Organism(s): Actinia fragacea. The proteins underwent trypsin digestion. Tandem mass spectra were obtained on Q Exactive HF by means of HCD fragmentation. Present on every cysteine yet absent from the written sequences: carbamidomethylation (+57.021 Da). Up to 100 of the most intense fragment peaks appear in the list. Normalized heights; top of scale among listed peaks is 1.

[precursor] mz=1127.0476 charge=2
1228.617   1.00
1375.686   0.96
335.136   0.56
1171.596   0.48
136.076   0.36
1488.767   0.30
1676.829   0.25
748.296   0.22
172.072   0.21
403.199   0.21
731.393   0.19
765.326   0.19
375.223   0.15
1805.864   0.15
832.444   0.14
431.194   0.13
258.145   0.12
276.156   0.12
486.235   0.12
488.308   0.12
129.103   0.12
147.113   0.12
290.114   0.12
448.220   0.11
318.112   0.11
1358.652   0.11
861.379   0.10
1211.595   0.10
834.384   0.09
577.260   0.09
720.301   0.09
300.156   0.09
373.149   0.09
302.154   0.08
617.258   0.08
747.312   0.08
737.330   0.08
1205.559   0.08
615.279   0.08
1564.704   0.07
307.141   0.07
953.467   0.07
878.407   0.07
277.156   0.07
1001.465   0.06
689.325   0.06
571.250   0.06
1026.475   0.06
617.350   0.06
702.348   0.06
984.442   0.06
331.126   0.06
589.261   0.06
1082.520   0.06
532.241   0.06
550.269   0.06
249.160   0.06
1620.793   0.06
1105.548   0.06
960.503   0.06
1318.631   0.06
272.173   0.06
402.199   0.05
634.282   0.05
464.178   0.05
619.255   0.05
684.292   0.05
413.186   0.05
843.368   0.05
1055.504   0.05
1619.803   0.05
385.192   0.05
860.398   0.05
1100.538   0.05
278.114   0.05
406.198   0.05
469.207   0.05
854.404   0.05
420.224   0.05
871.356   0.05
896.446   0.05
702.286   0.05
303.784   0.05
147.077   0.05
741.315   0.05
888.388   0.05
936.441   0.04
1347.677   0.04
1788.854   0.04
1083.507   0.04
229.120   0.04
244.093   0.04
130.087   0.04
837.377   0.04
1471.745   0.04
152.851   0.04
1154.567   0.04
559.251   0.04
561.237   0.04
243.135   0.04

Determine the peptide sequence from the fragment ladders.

Given a precursor m/z of 1127.0476 and a charge of 2+, the neutral mass equals 2252.081 Da.

Take water plus a proton (19.018) as the start and read the y series from the C-terminus:
y1 147.113: +128.095 = K
y2 276.156: +129.043 = E
y3 375.223: +99.067 = V
y4 488.308: +113.085 = L/I
y5 617.350: +129.042 = E
y6 731.393: +114.043 = N
y7 832.444: +101.051 = T
y8 960.503: +128.059 = Q
y10 1171.596: +211.093 = possibly N + P (order not shown)
y11 1228.617: +57.021 = G
y12 1375.686: +147.069 = F
y13 1488.767: +113.081 = L/I
y14 1619.803: +131.036 = M
y15 1676.829: +57.026 = G
y16 1805.864: +129.035 = E
Between the last y ion and the whole peptide (MH+): 447.22 = an unread stretch

Series: b; read from: N-terminus; start: a proton (1.007):
b2 172.072: +171.065 = possibly G + N (order not shown)
b3 335.136: +163.064 = Y
b4 448.220: +113.084 = L/I
b5 577.260: +129.040 = E
b6 634.282: +57.022 = G
b7 765.326: +131.044 = M
b8 878.407: +113.081 = L/I

That gives (171.065 Da)YLEGMLFG(211.093 Da)QTNELVEK; these steps do not settle the rest. L = Leu or Ile.

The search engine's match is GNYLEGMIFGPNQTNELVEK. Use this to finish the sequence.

171.065 = GN (calculated 171.064)
211.093 = PN (calculated 211.096)
Calculated mass 2252.078 Da; observed 2252.081 Da.

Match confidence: 99%
Fragment annotation: 129.10: y1-H2O, 130.09: y1-NH3, 136.08: imm Y, 147.11: y1, 172.07: b2, 229.12: internal VE, 243.14: internal LE, 244.09: internal NE, 249.16: internal YL-CO, 258.15: y2-H2O, 276.16: y2, 277.16: internal YL, 278.11: internal NY, 300.16: internal LEG, 302.15: internal GMI, 307.14: a3, 318.11: b3-NH3, 335.14: b3, 375.22: y3, 406.20: internal YLE, 420.22: a4, 431.19: b4-NH3, 448.22: b4, 488.31: y4, 559.25: b5-H2O, 577.26: b5, 617.26: b6-NH3, 617.35: y5, 634.28: b6, 684.29: internal PNQTNE, 731.39: y6, 737.33: a7, 747.31: b7-H2O, 748.30: b7-NH3, 765.33: b7, 832.44: y7, 860.40: b8-H2O, 861.38: b8-NH3, 878.41: b8, 960.50: y8, 1154.57: y10-NH3, 1171.60: y10, 1211.60: y11-NH3, 1228.62: y11, 1358.65: y12-NH3, 1375.69: y12, 1471.75: y13-NH3, 1488.77: y13, 1619.80: y14, 1620.79: y14 13C, 1676.83: y15, 1788.85: y16-NH3, 1805.86: y16